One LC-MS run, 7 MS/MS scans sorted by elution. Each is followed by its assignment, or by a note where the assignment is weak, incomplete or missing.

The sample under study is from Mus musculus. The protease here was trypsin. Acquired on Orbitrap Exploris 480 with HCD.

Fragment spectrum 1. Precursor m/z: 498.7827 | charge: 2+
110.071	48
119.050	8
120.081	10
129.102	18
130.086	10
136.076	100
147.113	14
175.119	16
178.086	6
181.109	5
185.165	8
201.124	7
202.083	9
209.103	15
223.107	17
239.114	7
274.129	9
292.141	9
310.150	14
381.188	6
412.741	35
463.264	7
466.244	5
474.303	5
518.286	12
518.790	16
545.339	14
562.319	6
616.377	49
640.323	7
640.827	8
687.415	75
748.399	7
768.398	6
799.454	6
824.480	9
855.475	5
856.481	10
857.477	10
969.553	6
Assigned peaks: H immonium at 110.07; y1 at 175.12; y5 at 545.34
Interpretation: KGEHLGLSR 60% / VSQHIGVTR 10% / AHGTVKDLR 5%

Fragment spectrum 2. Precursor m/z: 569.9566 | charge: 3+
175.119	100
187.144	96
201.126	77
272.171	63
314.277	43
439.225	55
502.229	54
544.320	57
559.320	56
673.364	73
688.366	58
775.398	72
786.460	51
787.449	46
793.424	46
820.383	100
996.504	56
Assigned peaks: y1 at 175.12; y2 at 272.17; y5 at 559.32; y6 at 688.37; y7 at 775.40; b7 at 820.38
Interpretation: KEFSVNDLSESSIPR 90%

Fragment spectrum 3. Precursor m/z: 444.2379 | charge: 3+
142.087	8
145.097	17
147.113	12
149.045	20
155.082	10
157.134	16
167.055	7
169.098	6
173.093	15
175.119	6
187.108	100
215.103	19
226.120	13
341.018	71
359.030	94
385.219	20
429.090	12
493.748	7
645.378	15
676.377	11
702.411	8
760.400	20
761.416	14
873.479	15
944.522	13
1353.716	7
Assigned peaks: y1 at 147.11; a2 at 187.11; b2 at 215.10; y3 at 385.22; y5 at 645.38; y6 at 760.40; y7 at 873.48; y8 at 944.52
Interpretation: DVATALDFLHTK 99%

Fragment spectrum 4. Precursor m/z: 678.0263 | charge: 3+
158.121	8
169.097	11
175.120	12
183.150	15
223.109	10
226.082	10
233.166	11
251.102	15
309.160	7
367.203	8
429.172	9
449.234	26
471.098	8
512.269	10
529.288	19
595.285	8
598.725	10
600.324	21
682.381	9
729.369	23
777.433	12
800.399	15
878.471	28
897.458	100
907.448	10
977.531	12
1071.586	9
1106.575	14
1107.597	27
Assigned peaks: int. PA at 169.10; y1 at 175.12; b4-NH3 at 367.20; int. GQNE at 429.17; y8²⁺ at 449.23; y4-NH3 at 512.27; y4 at 529.29; y5 at 600.32; b7 at 682.38; y6 at 729.37; y7 at 800.40; y8 at 897.46; y10 at 1107.60
Interpretation: QLAALGQNEPLPAEAPWAR 90%

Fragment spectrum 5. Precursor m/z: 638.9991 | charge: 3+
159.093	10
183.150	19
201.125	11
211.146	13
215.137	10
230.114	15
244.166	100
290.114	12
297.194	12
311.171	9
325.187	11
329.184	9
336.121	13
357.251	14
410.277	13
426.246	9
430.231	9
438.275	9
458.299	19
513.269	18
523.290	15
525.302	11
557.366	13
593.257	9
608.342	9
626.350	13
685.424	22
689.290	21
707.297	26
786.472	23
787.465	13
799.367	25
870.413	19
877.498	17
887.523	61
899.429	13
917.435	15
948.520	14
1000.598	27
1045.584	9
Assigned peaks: W immonium at 159.09; y10²⁺ at 523.29; b7 at 799.37; b8 at 870.41; y8 at 877.50; y9 at 948.52; y10 at 1045.58
Interpretation: INRGQDDAPAGGIWGFIK 60%
Likely also present: GSYGDLGGPIITTQVTIPK (3+), giving y2 at 244.17; y3 at 357.25; y4 at 458.30; y5 at 557.37; b6 at 593.26; y6 at 685.42; b8 at 707.30; y7 at 786.47; y8 at 887.52; b10 at 917.44; y9 at 1000.60

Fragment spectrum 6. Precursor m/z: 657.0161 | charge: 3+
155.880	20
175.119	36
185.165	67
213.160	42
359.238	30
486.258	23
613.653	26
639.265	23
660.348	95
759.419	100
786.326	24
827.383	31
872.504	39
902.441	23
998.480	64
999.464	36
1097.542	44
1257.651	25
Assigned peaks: y1 at 175.12; a2 at 185.17; b2 at 213.16; y3 at 359.24; y5 at 660.35; y6 at 759.42; y7 at 872.50; b10 at 998.48; b11 at 1097.54; y11 at 1257.65
Interpretation: VLFSAGHDGNVIVWDLAR 90%

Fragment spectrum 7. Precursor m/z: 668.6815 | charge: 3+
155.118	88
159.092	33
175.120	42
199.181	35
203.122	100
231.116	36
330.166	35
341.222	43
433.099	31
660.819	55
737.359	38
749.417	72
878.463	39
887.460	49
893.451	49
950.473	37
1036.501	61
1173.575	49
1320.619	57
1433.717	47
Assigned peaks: a2 at 203.12; b2 at 231.12; int. NLI at 341.22; y11²⁺ at 660.82; y15-H2O²⁺ at 878.46; y15²⁺ at 887.46; y9 at 1036.50; y10 at 1173.58; y11 at 1320.62; y12 at 1433.72
Interpretation: VMNLIIFHSQMLDSVEK 90%